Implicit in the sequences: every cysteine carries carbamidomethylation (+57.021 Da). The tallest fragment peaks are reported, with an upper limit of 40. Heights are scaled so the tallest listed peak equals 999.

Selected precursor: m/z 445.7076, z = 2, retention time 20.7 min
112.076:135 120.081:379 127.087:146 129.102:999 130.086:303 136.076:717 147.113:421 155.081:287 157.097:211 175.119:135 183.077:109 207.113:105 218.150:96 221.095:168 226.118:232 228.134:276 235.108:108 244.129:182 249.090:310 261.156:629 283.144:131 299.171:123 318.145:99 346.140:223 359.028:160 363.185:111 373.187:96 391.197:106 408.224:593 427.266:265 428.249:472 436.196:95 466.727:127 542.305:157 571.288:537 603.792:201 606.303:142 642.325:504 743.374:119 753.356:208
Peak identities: 129.10 -> y(1)-H2O | 136.08 -> imm. Y | 261.16 -> y(2) | 408.22 -> y(3) | 571.29 -> y(4) | 642.33 -> y(5) | 147.11 -> y(1) | 120.08 -> imm. F | 249.09 -> b(2) | 130.09 -> y(1)-NH3 | 244.13 -> y(2)-NH3 | 221.10 -> a(2) | 743.37 -> y(6) | 363.19 -> y(6)-H2O++ | 235.11 -> internal AY | 391.20 -> y(3)-NH3 | 207.11 -> internal AY-CO
Peptide: M[Oxidation]TAYFNK
Posterior probability: 99%
Next best: -
Modified residues: oxidation on M1
Share of listed intensity explained: 60%
Bonds covered: 6 of 6
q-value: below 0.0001
Neutral mass: 889.401 Da
Residues the ladder does not order: none

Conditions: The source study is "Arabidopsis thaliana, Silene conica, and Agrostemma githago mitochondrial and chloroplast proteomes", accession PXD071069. Recorded for this sample: organism: Arabidopsis thaliana; strain: Col-0; material: purified chloroplasts from rosette leaves; time: about 9 weeks after sowing; medium: potting mix, short day (10 h light); extract: PreOmics iST lysis, S-trap tryptic digest. The proteins underwent trypsin digestion. The fragmentation method was HCD, and the measurements were made on Q Exactive HF.